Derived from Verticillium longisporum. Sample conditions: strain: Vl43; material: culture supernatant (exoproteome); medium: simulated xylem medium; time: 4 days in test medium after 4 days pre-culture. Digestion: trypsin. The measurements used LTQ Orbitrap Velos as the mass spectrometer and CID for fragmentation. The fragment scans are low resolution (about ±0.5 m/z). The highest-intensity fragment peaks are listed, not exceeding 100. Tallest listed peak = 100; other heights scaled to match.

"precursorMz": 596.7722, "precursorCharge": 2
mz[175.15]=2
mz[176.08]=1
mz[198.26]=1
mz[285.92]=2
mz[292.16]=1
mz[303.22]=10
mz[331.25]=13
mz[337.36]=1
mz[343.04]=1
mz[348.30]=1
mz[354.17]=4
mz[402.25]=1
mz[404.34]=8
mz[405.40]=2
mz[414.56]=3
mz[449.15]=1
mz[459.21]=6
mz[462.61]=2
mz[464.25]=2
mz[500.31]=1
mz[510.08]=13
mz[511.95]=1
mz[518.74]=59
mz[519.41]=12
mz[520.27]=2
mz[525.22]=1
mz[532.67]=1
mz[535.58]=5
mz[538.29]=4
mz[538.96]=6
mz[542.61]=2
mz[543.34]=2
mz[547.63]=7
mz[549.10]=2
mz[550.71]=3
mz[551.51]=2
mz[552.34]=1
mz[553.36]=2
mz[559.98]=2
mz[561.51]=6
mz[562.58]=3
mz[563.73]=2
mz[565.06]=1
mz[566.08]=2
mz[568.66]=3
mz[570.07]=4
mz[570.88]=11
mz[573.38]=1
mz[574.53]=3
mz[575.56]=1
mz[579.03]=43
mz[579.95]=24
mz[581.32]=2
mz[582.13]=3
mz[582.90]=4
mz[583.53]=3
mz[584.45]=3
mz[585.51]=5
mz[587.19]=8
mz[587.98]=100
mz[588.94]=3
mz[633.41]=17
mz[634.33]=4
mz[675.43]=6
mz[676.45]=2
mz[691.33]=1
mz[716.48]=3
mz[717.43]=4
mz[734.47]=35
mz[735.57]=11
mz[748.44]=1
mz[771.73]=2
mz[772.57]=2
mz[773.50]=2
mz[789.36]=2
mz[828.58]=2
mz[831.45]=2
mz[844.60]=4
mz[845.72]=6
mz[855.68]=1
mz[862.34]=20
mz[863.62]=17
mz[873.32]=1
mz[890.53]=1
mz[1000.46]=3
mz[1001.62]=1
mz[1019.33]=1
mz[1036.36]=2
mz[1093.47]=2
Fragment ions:
404.34	y4
633.41	y6
734.47	y7
862.34	y8
518.74	y9^2
331.25	b3
459.21	b4
675.43	b6
789.36	b7
716.48	y7-H2O
717.43	y7-NH3
844.60	y8-H2O
510.08	y9-H2O^2
1000.46	b10-H2O
303.22	y3 or a3
587.98	parent-H2O^2
405.40	y4 M+1
634.33	y6 M+1
676.45	b6 M+1
735.57	y7 M+1
1001.62	b10-H2O M+1
Top candidate: VGC(pam)QTDNTGAR
Confidence in the match: 90%
Also possible: nothing close
Modified residues: propionamide on C3; Chemical formula: C45H77N17O19S; Monoisotopic mass: 1191.5302 Da; Matched intensity: 55%; Measured neutral mass: 1191.530 Da; Stretches of unproven order: V1-G2, T8-R11